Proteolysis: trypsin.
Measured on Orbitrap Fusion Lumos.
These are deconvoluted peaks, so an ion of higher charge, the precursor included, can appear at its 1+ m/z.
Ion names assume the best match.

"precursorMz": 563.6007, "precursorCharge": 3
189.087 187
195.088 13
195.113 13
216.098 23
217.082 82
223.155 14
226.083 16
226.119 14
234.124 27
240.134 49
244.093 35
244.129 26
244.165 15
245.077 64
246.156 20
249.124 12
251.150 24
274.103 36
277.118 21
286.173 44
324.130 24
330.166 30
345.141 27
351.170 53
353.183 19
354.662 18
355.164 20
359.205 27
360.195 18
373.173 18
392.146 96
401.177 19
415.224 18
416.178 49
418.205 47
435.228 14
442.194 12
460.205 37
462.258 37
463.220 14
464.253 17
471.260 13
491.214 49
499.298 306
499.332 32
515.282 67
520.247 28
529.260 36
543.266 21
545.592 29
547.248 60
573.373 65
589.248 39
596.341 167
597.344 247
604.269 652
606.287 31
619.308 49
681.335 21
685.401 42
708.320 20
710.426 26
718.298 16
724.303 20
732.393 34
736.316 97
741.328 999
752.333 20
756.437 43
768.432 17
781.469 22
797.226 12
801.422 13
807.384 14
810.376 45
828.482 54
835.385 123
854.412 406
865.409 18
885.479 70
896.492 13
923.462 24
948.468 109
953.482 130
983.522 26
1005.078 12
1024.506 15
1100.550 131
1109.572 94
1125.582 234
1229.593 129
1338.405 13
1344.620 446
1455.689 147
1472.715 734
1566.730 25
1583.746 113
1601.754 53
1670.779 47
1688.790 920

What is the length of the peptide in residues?
Residue count: 14.

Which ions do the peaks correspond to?
a2	189.087
int HG	195.088
int EN-CO	216.098
b2	217.082
int LH-CO	223.155
int EN-H2O	226.083
int EN	244.093
int KD	244.129
int DE	245.077
int EF-CO	249.124
int LH	251.150
int EF	277.118
int HGE	324.130
int EKD-H2O	355.164
int EKD	373.173
int DEF	392.146
y3-NH3	401.177
y3	418.205
b4-H2O	442.194
b4	460.205
int DEFV	491.214
b9 2+	543.266
y4	547.248
b5	589.248
y5	604.269
a6	708.320
b6-H2O	718.298
y6-NH3	724.303
b6	736.316
y6	741.328
a7	807.384
b7	835.385
y7	854.412
b8	948.468
y8	953.482
y9	1100.550
y10	1229.593
y11	1344.620
y12-NH3	1455.689
y12	1472.715
y13-H2O	1583.746
y13	1601.754
precursor	1688.790

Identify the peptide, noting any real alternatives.
1) SEKDEFVLHGENER [confident]